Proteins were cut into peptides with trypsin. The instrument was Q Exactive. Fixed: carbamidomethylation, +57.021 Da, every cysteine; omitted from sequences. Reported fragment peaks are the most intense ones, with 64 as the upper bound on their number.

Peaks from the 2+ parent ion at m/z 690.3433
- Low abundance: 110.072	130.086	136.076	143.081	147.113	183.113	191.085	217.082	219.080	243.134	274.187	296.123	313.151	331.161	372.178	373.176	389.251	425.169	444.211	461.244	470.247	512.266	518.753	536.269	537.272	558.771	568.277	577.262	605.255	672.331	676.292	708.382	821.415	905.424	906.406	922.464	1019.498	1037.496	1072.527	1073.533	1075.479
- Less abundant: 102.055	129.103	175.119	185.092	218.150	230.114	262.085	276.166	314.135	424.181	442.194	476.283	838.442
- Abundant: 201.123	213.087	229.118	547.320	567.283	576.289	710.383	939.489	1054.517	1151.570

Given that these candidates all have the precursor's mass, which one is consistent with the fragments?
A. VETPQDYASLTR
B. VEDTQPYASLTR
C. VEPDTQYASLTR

Answer: C, VEPDTQYASLTR. Matching b and y ions: 9 for A, 9 for B and 13 for C.

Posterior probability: 0.99
Peak assignments:
m/z 175.12: y1
m/z 276.17: y2
m/z 389.25: y3
m/z 476.28: y4
m/z 547.32: y5
m/z 710.38: y6
m/z 838.44: y7
m/z 939.49: y8
m/z 470.25: y8^2
m/z 1054.52: y9
m/z 1151.57: y10
m/z 576.29: y10^2
m/z 229.12: b2
m/z 821.42: y7-NH3
m/z 922.46: y8-NH3
m/z 461.24: y8-H2O^2
m/z 1037.50: y9-NH3
m/z 518.75: y9-H2O^2
m/z 567.28: y10-H2O^2
m/z 201.12: a2
m/z 185.09: int(PD-CO)
m/z 213.09: int(PD)
m/z 217.08: int(DT)
m/z 230.11: int(TQ)
m/z 296.12: int(PDT-H2O)
m/z 314.14: int(PDT)
m/z 442.19: int(PDTQ)
m/z 605.26: int(PDTQY)
m/z 676.29: int(PDTQYA)
m/z 102.06: imm(E)
m/z 136.08: imm(Y)